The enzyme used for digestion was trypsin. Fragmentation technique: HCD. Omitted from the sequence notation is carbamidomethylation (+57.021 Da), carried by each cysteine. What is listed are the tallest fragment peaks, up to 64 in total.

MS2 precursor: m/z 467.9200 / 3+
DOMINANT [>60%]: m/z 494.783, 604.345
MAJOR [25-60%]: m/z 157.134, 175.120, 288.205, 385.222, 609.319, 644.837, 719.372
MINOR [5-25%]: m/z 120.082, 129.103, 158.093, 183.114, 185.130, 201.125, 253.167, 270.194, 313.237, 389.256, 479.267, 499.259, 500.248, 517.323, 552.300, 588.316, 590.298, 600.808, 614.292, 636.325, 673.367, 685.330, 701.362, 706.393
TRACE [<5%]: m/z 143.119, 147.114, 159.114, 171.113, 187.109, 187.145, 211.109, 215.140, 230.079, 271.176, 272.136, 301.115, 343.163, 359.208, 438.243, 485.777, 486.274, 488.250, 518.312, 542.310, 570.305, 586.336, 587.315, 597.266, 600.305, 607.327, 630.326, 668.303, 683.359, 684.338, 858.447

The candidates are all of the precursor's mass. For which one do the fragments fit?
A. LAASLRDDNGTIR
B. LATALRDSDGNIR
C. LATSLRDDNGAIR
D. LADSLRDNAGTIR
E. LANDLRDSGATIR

E - LANDLRDSGATIR.

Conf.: almost certain
Peak annotations: 175.120 y1; 288.205 y2; 389.256 y3; 604.345 y6; 719.372 y7; 438.243 y8(2+); 494.783 y9(2+); 552.300 y10(2+); 609.319 y11(2+); 644.837 y12(2+); 185.130 b2; 158.093 y1-17; 270.194 y2-18; 586.336 y6-18; 587.315 y6-17; 701.362 y7-18; 858.447 y8-17; 485.777 y9-18(2+); 486.274 y9-17(2+); 600.808 y11-17(2+); 636.325 y12-17(2+); 157.134 a2; 271.176 a3; 187.145 int(TI-28); 215.140 int(TI); 230.079 int(ND); 272.136 int(RD); 301.115 int(AND); 343.163 int(NDL); 385.222 int(DLR); 500.248 int(DLRD)